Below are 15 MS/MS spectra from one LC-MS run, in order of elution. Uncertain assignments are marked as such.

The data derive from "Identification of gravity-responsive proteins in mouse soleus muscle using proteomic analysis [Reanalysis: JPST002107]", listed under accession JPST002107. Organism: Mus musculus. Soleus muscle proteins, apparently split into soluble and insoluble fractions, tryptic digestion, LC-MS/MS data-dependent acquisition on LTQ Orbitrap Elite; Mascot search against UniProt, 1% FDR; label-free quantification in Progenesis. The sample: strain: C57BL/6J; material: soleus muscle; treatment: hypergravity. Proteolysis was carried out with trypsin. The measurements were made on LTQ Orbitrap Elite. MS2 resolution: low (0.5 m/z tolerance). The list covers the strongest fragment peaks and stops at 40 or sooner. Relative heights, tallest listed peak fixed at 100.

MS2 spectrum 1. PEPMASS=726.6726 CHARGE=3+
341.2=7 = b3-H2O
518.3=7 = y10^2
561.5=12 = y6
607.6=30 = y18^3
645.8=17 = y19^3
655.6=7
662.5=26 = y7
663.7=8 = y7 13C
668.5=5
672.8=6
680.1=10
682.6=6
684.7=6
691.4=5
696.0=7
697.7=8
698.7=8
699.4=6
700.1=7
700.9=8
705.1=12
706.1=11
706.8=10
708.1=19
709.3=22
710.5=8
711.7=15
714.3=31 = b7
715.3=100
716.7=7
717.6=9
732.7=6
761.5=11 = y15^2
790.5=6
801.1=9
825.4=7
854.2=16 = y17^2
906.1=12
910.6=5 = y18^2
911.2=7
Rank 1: QDDLGKGGNEESTK(+57.02)TGNAGSR
Chance of being right: 15%
Also possible: QDDLGKGGNEE(+57.02)STKTGNAGSR 10%; QDDLGKGGNE(+57.02)ESTKTGNAGSR 10%; QDDLGK(+57.02)GGNEESTKTGNAGSR 5%; something unlisted 60%

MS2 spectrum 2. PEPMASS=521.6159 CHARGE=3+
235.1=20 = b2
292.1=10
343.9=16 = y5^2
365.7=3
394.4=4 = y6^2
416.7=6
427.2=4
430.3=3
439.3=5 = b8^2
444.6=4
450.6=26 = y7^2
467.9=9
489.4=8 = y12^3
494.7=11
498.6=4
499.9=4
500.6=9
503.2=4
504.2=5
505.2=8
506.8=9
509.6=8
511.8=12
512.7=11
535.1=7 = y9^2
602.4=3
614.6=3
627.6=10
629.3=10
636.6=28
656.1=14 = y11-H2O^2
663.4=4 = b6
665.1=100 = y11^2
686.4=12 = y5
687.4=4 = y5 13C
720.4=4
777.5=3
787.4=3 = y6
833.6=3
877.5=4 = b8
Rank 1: PHPYPALTPEQK(+57.02)K
Chance of being right: 20%
Also possible: PHPYPALTPE(+57.02)QKK 15%; something unlisted 65%

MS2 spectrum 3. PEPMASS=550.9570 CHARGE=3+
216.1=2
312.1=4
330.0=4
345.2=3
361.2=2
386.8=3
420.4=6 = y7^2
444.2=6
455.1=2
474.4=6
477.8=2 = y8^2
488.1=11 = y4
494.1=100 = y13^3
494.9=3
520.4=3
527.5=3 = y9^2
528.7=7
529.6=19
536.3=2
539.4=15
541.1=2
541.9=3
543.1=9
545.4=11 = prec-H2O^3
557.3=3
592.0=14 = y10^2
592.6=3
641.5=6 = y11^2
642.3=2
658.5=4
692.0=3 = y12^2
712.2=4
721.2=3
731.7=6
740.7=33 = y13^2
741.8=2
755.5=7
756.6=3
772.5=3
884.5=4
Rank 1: GNPTVEVDLHTAK(+57.02)GR
Chance of being right: 45%
Also possible: GNPTVEVDLH(+57.02)TAKGR 20%; something unlisted 35%

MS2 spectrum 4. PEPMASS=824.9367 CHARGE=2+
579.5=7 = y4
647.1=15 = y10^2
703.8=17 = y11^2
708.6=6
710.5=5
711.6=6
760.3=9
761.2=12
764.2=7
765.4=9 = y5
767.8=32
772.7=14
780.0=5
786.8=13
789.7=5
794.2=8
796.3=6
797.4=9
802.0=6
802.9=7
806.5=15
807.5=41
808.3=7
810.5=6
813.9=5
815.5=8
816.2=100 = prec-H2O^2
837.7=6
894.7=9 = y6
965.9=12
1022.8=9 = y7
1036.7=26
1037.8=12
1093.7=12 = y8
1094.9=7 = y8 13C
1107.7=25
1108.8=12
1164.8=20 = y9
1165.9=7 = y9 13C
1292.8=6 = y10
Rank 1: ENLKAAQEE(+57.02)YIKR
Chance of being right: 30%
Also possible: ENLK(+57.02)AAQEEYIKR 25%; ENLKAAQE(+57.02)EYIKR 15%; something unlisted 30%

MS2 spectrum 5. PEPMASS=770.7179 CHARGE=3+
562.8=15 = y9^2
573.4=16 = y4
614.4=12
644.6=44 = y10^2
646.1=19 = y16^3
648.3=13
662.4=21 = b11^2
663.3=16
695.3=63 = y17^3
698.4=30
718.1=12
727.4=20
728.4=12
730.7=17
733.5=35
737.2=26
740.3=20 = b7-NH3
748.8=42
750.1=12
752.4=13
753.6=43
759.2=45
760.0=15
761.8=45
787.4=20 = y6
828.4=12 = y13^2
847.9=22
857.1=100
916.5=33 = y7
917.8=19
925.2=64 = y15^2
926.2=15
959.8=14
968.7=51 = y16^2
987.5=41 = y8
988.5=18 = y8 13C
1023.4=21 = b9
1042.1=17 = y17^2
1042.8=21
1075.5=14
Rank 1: LNFSHGTHEYHAETIK(+57.02)NVR
Chance of being right: 65%
Also possible: something unlisted 35%

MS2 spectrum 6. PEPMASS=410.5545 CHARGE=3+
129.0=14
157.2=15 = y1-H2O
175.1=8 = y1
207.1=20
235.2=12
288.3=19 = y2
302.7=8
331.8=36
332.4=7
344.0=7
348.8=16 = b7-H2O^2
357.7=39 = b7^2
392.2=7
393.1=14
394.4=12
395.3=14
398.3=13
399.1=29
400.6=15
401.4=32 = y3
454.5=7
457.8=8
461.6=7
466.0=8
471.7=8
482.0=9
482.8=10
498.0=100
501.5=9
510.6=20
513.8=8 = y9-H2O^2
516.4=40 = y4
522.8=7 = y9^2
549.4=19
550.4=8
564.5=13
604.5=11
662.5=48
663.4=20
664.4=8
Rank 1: GKLDGN(+0.98)QDLIR
Chance of being right: 50%
Also possible: GKLDGNQ(+0.98)DLIR 30%; something unlisted 20%

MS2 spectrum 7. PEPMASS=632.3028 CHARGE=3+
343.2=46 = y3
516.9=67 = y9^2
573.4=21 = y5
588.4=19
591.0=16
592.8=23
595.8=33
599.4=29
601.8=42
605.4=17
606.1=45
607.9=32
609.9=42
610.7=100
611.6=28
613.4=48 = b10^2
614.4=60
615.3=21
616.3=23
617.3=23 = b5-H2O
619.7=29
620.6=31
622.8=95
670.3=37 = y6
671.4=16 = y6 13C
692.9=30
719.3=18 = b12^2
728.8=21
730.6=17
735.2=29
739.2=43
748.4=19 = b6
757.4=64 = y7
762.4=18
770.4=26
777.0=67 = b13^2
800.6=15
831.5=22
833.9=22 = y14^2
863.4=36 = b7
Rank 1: (+57.02)-NGKYDLDFKSPDDPAR
Chance of being right: 60%
Also possible: NGK(+57.02)YDLDFKSPDDPAR 5%; something unlisted 35%

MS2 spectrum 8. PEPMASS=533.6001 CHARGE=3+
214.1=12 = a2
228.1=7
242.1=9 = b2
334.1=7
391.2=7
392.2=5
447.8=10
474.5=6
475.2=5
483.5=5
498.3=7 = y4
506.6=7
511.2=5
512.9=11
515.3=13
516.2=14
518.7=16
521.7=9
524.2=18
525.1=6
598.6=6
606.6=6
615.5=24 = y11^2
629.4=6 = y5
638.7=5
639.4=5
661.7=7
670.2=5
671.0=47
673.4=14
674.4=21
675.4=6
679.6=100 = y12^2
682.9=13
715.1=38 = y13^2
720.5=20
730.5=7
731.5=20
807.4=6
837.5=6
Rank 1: (+57.02)-LAQSNGWGVMVSHR
Chance of being right: 35%
Also possible: something unlisted 65%

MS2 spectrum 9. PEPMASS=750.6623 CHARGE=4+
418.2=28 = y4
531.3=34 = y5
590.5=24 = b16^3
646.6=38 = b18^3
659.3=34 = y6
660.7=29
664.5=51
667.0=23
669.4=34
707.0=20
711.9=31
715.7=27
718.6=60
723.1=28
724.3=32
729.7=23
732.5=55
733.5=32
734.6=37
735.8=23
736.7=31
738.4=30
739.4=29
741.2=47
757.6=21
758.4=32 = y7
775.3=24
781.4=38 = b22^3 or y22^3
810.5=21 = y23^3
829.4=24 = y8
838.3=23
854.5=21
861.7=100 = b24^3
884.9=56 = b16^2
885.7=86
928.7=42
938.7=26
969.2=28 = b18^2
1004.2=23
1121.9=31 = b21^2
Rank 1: RLTVTSLQETGLKVNQPASFAVQLN(+0.98)GAR
Chance of being right: 80%
Also possible: something unlisted 20%

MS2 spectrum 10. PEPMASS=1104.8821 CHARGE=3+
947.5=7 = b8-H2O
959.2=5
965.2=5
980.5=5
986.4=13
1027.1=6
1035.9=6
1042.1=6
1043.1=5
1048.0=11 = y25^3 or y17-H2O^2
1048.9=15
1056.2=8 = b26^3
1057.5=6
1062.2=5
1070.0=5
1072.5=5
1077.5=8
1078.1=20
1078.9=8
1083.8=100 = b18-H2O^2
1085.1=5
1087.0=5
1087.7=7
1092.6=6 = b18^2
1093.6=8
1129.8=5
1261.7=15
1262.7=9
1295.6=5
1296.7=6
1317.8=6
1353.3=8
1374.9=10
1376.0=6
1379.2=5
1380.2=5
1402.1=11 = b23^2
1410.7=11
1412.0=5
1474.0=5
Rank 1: GIWHNDNKSFLVWVNEEDHLRVISM(+15.99)EK picked at isotope +1
Chance of being right: 35%
Also possible: something unlisted 65%

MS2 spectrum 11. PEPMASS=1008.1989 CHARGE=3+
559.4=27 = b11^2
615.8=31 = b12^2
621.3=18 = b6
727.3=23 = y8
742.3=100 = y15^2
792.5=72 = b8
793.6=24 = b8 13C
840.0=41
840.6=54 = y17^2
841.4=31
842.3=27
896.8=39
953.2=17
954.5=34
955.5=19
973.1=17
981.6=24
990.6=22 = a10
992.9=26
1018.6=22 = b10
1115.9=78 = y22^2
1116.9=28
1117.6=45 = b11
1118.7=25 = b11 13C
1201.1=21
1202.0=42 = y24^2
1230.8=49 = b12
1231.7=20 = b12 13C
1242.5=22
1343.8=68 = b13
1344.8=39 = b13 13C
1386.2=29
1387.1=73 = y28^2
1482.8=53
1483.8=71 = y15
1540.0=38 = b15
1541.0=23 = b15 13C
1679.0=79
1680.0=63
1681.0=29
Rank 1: HIADLAGNPEVILPVPAFNVIN(+0.98)GGSHAGNK
Chance of being right: 60%
Also possible: HIADLAGNPEVILPVPAFN(+0.98)VINGGSHAGNK 15%; HIADLAGNPEVILPVPAFNVINGGSHAGNK picked at isotope +1 10%; something unlisted 15%

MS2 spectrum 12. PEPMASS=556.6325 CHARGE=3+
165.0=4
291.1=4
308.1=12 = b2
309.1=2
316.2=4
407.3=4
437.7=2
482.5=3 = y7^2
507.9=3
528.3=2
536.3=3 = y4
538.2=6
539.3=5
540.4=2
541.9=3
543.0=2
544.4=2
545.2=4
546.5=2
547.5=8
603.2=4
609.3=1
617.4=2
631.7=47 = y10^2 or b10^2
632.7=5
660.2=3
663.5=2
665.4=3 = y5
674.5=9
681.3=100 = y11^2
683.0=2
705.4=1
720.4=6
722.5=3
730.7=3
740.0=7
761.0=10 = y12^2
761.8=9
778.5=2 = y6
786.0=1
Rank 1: FC(+57.02)VGLQK(+57.02)IEEIFK
Chance of being right: 65%
Also possible: FC(+57.02)VGLQKIE(+57.02)EIFK 5%; something unlisted 30%

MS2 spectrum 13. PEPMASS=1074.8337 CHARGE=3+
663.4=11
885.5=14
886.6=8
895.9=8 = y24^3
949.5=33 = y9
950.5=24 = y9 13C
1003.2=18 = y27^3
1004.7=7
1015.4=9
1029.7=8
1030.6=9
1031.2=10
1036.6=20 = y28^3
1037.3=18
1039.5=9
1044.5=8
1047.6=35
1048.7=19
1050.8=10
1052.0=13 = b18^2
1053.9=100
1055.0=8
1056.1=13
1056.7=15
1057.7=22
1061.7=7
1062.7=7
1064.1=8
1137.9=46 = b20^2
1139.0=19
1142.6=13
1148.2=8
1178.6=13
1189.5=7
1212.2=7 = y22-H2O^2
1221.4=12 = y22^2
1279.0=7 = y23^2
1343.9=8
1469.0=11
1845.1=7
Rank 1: DTGTYEDFVEGLRVFDKEGN(+0.98)GTVM(+15.99)GAELR
Chance of being right: 55%
Also possible: something unlisted 45%

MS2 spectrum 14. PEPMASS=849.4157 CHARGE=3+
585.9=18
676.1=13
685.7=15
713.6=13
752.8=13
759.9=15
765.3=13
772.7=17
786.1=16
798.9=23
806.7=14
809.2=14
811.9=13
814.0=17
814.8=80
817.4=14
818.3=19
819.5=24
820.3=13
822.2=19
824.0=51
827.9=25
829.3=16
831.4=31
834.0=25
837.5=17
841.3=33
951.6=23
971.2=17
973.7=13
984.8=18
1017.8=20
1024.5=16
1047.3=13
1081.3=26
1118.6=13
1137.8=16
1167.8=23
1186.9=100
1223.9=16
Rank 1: unassigned

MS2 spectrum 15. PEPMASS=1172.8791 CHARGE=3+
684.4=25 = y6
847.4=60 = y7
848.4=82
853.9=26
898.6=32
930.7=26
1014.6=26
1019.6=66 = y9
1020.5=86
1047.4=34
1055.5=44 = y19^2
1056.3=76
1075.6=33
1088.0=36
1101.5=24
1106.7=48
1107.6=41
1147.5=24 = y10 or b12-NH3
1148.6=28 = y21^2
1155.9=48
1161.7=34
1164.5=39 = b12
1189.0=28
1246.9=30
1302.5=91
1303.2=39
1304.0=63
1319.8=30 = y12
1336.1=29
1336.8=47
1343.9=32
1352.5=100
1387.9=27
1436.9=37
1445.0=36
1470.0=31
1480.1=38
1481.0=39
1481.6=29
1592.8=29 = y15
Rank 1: AEGSDVANAVLDGADC(+57.02)IMLSGETAKGDYPLEAVR plus a sodium ion in place of a proton (+21.982 Da), site not determined
Chance of being right: 40%
Also possible: something unlisted 60%